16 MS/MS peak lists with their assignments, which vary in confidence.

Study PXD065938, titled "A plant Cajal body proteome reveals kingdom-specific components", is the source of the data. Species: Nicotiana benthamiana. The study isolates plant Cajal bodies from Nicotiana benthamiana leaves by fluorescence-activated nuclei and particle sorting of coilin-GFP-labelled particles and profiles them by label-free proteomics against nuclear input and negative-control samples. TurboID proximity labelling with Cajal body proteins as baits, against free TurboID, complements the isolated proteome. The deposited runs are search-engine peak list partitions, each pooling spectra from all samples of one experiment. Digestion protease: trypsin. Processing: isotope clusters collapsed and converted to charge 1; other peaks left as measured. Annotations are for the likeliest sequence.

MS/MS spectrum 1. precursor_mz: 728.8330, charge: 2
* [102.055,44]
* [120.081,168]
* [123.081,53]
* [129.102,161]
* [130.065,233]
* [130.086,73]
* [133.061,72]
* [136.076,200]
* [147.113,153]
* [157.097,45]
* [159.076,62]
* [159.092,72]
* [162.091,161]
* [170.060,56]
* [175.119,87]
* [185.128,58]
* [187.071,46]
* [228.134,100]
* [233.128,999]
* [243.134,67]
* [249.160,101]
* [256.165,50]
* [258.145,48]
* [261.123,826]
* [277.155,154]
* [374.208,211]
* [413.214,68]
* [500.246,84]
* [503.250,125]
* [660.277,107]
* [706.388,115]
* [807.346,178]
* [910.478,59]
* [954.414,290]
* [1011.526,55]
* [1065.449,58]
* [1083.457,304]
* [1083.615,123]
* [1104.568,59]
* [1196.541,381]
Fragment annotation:
147.113 → y1 +K
413.214 → y3 +HE
500.246 → y4 +S
660.277 → y5 +C(cam)
807.346 → y6 +F
954.414 → y7 +F
1083.457 → y8 +E
1196.541 → y9 +L
261.123 → b2 +(+26)-AY
374.208 → b3 +L
503.250 → b4 +E
129.102 → y1-H2O
130.086 → y1-NH3
258.145 → y2-H2O
1065.449 → y8-H2O
233.128 → a2
243.134 → int. LE
249.160 → int. YL-CO
277.155 → int. YL
102.055 → imm(E)
120.081 → imm(F)
136.076 → imm(Y)
Top candidate: (+26)-AYLEFFC(cam)SHEK
Match probability: 85%
Other candidates: another sequence or form (15%)

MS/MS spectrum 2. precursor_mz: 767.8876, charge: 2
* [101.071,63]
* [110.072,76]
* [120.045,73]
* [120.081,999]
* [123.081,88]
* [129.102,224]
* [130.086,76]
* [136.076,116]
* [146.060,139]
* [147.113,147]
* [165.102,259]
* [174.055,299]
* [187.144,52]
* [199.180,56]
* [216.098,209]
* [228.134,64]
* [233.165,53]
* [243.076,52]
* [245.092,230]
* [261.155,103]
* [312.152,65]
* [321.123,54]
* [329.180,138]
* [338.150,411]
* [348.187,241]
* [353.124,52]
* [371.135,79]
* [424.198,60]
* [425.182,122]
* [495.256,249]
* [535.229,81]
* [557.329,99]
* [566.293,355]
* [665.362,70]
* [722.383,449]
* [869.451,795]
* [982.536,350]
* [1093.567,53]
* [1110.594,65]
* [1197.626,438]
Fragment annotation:
147.113 → y1 +K
261.155 → y2 +N
348.187 → y3 +S
495.256 → y4 +F
566.293 → y5 +A
665.362 → y6 +V
722.383 → y7 +G
869.451 → y8 +F
982.536 → y9 +I
1110.594 → y10 +Q
1197.626 → y11 +S
338.150 → b2 +FW(kyn)
425.182 → b3 +S
129.102 → y1-H2O
130.086 → y1-NH3
1093.567 → y10-NH3
535.229 → b4-H2O
216.098 → int. SQ
228.134 → int. GVA
329.180 → int. SQI
101.071 → imm(Q)
120.081 → imm(F)
Top candidate: FW(kyn)SQIFGVAFSNK
Match probability: 90%

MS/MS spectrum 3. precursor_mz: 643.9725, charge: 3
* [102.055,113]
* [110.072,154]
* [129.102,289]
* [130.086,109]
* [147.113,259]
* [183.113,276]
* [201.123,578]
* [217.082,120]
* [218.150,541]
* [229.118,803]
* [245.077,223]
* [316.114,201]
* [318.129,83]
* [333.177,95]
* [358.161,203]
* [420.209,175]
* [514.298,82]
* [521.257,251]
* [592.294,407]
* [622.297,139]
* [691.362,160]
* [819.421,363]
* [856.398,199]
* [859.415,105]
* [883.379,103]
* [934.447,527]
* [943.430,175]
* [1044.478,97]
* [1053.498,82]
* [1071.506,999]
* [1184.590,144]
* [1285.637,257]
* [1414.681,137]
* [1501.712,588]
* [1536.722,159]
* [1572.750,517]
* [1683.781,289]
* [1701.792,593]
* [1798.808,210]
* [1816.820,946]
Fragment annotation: none made
Top candidate: not identified

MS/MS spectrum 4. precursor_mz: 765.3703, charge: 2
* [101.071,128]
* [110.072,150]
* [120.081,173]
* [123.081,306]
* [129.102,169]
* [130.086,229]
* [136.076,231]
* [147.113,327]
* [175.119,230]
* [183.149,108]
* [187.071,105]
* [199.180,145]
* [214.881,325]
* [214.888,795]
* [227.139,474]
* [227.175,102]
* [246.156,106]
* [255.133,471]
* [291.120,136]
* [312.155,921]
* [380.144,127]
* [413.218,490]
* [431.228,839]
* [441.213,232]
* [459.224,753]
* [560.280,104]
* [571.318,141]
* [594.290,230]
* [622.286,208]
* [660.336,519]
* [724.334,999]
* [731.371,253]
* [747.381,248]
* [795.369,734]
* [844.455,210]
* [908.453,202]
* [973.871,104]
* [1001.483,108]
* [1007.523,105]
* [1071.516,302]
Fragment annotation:
147.113 → y1 +K
724.334 → y6
795.369 → y7 +A
908.453 → y8 +I
1071.516 → y9 +Y
255.133 → b2 +(+26)-LD
312.155 → b3 +G
459.224 → b4 +F
622.286 → b5 +Y
129.102 → y1-H2O
130.086 → y1-NH3
660.336 → y6-CH4SO
731.371 → y7-CH4SO
844.455 → y8-CH4SO
1007.523 → y9-CH4SO
441.213 → b4-H2O
227.139 → a2
431.228 → a4
594.290 → a5
120.081 → imm(F)
136.076 → imm(Y)
Top candidate: (+26)-LDGFYIAPAFM(ox)DK
Match probability: 80%
Other candidates: (+26)-LDGFYIAP(ox)AFMDK (5%)

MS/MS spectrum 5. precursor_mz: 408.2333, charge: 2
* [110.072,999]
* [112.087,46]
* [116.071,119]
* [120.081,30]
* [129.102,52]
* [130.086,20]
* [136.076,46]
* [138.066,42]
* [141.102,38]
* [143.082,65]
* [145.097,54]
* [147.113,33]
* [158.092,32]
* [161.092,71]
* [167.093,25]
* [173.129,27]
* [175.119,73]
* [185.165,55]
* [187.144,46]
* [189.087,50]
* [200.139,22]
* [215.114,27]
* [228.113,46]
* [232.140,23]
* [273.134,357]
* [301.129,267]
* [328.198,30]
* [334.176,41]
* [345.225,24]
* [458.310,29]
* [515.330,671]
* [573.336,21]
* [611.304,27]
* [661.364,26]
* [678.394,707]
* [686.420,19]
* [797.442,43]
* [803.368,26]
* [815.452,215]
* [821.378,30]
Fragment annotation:
175.119 → y1 +R
232.140 → y2 +G
345.225 → y3 +I
458.310 → y4 +L
515.330 → y5 +G
678.394 → y6 +Y
301.129 → b2 +HY
158.092 → y1-NH3
215.114 → y2-NH3
328.198 → y3-NH3
661.364 → y6-NH3
273.134 → a2
815.452 → precursor
334.176 → int. YGL
110.072 → imm(H)
112.087 → imm(R-NH3)
136.076 → imm(Y)
Top candidate: HYGLIGR
Match probability: 90%

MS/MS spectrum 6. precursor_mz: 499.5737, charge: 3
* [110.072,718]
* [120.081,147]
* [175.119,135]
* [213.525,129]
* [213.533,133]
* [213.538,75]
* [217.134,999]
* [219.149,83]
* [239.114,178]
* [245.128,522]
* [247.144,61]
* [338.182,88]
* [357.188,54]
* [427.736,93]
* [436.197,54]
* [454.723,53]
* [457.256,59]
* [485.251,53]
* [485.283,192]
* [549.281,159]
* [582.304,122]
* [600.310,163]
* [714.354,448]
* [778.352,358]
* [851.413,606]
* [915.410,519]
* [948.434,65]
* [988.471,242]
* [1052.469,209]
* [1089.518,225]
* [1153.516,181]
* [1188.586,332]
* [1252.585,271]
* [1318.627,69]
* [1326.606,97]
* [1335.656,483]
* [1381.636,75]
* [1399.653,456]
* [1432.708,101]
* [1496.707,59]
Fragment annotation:
175.119 → y1 +R
436.197 → y3 +NM(ox)
549.281 → y4 +L
778.352 → y6 +ND
915.410 → y7 +H
1052.469 → y8 +H
1153.516 → y9 +T
1252.585 → y10 +V
1399.653 → y11 +F
245.128 → b2 +PF
582.304 → b5 +VTH
948.434 → b8 +HND
485.283 → y4-CH4SO
600.310 → y5-CH4SO
714.354 → y6-CH4SO
851.413 → y7-CH4SO
988.471 → y8-CH4SO
1089.518 → y9-CH4SO
1188.586 → y10-CH4SO
1335.656 → y11-CH4SO
1381.636 → y11-H2O
217.134 → a2
1496.707 → precursor
219.149 → int. FV-CO
239.114 → int. TH
247.144 → int. FV
338.182 → int. VTH
485.251 → int. FVTH
110.072 → imm(H)
120.081 → imm(F)
Top candidate: PFVTHHNDLNM(ox)R
Match probability: 99%

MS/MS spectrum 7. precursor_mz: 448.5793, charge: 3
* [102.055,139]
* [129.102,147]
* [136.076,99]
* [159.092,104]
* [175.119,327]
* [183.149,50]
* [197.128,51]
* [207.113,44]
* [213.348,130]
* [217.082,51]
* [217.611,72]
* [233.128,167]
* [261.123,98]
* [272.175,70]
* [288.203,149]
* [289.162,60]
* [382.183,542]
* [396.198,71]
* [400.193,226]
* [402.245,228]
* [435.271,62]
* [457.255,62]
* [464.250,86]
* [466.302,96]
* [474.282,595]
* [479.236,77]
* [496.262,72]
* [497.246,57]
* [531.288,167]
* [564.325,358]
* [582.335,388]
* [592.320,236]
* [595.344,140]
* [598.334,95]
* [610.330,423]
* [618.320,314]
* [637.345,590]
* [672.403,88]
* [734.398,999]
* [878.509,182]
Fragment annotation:
175.119 → y1 +R
288.203 → y2 +I
474.282 → y3 +W
637.345 → y4 +Y
734.398 → y5 +P
400.193 → b3 +Q(deam)NR
497.246 → b4 +P
610.330 → b5 +I
457.255 → y3-NH3
382.183 → b3-H2O
479.236 → b4-H2O
592.320 → b5-H2O
102.055 → a1
582.335 → a5
233.128 → int. PY-CO
261.123 → int. PY
136.076 → imm(Y)
159.092 → imm(W)
Top candidate: Q(deam)NRPIPYWIR
Match probability: 90%
Other candidates: QN(deam)RPIPYWIR (5%)

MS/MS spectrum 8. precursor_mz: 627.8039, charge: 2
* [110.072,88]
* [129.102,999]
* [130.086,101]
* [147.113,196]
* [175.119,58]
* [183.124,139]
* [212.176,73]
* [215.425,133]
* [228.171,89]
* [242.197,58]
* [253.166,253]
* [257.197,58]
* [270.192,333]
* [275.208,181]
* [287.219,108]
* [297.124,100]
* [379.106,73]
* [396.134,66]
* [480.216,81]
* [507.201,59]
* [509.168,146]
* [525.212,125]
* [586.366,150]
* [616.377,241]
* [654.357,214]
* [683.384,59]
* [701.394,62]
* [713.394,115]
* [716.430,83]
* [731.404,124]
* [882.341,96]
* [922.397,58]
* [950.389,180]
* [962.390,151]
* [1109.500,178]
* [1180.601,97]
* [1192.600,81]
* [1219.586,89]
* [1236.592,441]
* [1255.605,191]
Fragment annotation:
147.113 → y1 +K
275.208 → y2 +K
716.430 → y6
270.192 → b2 +LR
129.102 → y1-H2O
130.086 → y1-NH3
257.197 → y2-H2O
253.166 → b2-NH3
962.390 → b8-H2O
242.197 → a2
Top candidate: LRSEIDNVKK with an iron(III) ion in place of three protons (+52.911 Da) (unlocalised)
Match probability: 40%
Other candidates: another sequence or form (60%)

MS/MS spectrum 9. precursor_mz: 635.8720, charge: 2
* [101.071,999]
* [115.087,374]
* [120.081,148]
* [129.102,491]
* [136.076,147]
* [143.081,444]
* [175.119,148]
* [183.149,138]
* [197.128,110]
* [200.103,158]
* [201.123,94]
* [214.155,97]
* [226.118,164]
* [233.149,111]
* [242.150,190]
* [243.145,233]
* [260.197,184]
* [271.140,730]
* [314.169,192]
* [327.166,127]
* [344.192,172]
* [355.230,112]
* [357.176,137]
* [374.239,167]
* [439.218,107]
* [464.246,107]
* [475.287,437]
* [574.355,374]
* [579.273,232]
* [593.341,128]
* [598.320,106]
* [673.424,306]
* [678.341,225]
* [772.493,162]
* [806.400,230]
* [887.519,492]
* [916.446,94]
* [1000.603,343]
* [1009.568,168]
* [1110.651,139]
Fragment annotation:
260.197 → y2 +KL
374.239 → y3 +N
475.287 → y4 +T
574.355 → y5 +V
673.424 → y6 +V
772.493 → y7 +V
887.519 → y8 +D
1000.603 → y9 +L
143.081 → b2 +AA
271.140 → b3 +Q
598.320 → b6 +LDV
1110.651 → y10-H2O
115.087 → a2
243.145 → a3
200.103 → int. AQ
201.123 → int. VT
214.155 → int. QL-CO
242.150 → int. QL
314.169 → int. DVV
344.192 → int. TNK
357.176 → int. QLD
101.071 → imm(Q)
Top candidate: AAQLDVVVTNKL
Match probability: 99%

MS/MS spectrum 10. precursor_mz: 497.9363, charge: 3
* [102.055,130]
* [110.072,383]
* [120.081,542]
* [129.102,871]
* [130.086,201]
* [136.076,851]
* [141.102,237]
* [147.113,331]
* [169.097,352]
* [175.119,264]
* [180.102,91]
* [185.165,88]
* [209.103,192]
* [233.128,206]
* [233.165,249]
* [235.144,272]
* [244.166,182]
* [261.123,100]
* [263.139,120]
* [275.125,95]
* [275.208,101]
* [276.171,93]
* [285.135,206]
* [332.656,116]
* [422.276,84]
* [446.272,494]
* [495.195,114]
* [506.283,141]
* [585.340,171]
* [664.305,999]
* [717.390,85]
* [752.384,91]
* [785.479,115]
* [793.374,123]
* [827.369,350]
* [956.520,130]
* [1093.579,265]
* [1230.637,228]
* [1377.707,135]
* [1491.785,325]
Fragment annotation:
147.113 → y1 +K
275.208 → y2 +K
422.276 → y3 +F
585.340 → y4 +Y
956.520 → y8
1093.579 → y9 +H
1230.637 → y10 +H
1377.707 → y11 +F
793.374 → b7
129.102 → y1-H2O
130.086 → y1-NH3
233.165 → a2
110.072 → imm(H)
120.081 → imm(F)
136.076 → imm(Y)
Top candidate: IFHHNGSLYFKK at M+1
Match probability: 99%

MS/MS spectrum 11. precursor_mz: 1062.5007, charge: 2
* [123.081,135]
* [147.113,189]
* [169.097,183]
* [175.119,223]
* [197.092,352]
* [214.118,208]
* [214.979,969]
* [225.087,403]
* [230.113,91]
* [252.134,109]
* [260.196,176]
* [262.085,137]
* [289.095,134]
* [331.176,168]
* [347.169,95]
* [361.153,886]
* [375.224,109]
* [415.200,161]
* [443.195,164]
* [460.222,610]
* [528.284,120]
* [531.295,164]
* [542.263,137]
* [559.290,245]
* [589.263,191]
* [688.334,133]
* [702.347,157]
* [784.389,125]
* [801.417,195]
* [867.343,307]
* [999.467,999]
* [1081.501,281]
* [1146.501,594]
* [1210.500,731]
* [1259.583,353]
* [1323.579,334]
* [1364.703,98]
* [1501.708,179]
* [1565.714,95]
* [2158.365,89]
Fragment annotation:
175.119 → y1 +R
1210.500 → y10
1323.579 → y11 +I
1565.714 → y13 +EL
214.118 → b2 +VN
361.153 → b3 +M(ox)
460.222 → b4 +V
559.290 → b5 +V
688.334 → b6 +E
801.417 → b7 +L
197.092 → b2-NH3
443.195 → b4-NH3
542.263 → b5-NH3
784.389 → b7-NH3
531.295 → a5
262.085 → int. NM(ox)
Top candidate: VNM(ox)VVELIM(diox)PVAC(cam)EQGMR
Match probability: 20%
Other candidates: VNM(ox)VVELIMPVAC(cam)EQGM(diox)R (15%); another sequence or form (65%)

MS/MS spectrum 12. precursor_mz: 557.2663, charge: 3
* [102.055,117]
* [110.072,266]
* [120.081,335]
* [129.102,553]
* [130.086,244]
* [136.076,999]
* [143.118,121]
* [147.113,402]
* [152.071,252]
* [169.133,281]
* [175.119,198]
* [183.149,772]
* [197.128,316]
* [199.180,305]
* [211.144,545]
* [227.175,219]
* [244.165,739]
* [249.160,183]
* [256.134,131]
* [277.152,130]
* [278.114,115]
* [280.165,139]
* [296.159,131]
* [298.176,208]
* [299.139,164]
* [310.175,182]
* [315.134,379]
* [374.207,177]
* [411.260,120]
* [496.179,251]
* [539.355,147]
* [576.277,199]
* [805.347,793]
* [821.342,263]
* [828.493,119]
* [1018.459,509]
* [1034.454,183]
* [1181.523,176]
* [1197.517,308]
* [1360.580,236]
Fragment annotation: none made
Top candidate: none found

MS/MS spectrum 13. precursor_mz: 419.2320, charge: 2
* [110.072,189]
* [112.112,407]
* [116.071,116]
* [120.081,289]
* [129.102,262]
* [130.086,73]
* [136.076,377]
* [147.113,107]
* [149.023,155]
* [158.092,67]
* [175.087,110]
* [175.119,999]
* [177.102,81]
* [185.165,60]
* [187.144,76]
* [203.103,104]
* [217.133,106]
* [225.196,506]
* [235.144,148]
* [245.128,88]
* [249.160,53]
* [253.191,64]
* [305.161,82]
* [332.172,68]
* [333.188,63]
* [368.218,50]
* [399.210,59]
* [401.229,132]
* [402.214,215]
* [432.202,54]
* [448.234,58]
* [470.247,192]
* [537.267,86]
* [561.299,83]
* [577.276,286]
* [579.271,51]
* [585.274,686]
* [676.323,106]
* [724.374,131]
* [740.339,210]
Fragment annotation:
175.119 → y1 +R
399.210 → y3 +SH
470.247 → y4 +A
585.274 → y5 +D
253.191 → b2 +(+26)-LL
368.218 → b3 +D
158.092 → y1-NH3
112.112 → a1
225.196 → a2
110.072 → imm(H)
Top candidate: (+26)-LLDASHR
Match probability: 40%
Other candidates: another sequence or form (60%)

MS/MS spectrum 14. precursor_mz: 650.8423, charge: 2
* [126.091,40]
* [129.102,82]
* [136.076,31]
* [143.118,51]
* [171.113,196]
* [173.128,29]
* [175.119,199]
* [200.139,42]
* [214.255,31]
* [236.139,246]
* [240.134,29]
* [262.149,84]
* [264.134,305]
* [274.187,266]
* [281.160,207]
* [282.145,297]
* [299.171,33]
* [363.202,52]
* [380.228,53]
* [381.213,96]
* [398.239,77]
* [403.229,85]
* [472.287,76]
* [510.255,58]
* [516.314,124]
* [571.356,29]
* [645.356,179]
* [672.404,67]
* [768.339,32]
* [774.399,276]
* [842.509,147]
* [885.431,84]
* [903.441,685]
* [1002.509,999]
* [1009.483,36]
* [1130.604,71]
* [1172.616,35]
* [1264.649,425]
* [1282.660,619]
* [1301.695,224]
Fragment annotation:
175.119 → y1 +R
274.187 → y2 +V
403.229 → y3 +E
516.314 → y4 +I
645.356 → y5 +E
774.399 → y6 +E
903.441 → y7 +E
1002.509 → y8 +V
1130.604 → y9 +K
299.171 → b2 +(ac)-QK
398.239 → b3 +V
885.431 → y7-H2O
281.160 → b2-H2O
282.145 → b2-NH3
380.228 → b3-H2O
381.213 → b3-NH3
510.255 → b4-NH3
768.339 → b6-NH3
1009.483 → b8-H2O
Top candidate: (ac)-QKVEEEIEVR
Match probability: 45%
Other candidates: QK(ac)VEEEIEVR (45%)

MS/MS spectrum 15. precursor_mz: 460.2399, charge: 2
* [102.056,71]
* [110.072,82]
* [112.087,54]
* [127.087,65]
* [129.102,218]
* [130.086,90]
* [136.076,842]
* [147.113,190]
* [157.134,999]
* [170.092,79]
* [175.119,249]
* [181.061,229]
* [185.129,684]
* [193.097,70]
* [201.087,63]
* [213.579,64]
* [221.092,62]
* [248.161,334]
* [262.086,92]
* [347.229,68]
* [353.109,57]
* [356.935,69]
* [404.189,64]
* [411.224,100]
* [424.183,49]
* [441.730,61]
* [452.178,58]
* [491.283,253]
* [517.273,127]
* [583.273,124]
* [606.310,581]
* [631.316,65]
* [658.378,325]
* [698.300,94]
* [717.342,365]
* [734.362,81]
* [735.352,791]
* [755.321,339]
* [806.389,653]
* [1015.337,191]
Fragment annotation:
147.113 → y1 +K
248.161 → y2 +T
347.229 → y3 +V
491.283 → y5 +GS
606.310 → y6 +N(deam)
735.352 → y7 +E
806.389 → y8 +A
185.129 → b2 +LA
129.102 → y1-H2O
130.086 → y1-NH3
717.342 → y7-H2O
157.134 → a2
201.087 → int. AE
102.056 → imm(E)
Top candidate: LAEN(deam)GSVTK
Match probability: 99%

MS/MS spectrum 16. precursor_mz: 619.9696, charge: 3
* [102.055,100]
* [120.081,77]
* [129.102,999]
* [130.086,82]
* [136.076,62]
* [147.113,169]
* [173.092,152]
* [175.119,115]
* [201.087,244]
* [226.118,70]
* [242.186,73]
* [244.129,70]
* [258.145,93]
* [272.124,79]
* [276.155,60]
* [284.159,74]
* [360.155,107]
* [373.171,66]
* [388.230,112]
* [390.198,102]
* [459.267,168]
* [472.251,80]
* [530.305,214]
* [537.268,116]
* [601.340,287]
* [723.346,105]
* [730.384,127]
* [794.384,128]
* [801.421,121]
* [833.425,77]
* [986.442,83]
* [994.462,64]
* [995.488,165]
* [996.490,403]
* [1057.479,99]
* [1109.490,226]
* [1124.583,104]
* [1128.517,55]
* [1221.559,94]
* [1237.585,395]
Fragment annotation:
175.119 → y1 +R
388.230 → y4 +AAA
459.267 → y5 +A
530.305 → y6 +A
601.340 → y7 +A
730.384 → y8 +E
801.421 → y9 +A
472.251 → y11^2+ +AA
201.087 → b2 +AE
272.124 → b3 +A
986.442 → b9
1057.479 → b10 +A
1128.517 → b11 +A
173.092 → a2
244.129 → a3
102.055 → imm(E)
Top candidate: AEAEEKEQAAAEAAAAAAR
Match probability: 99%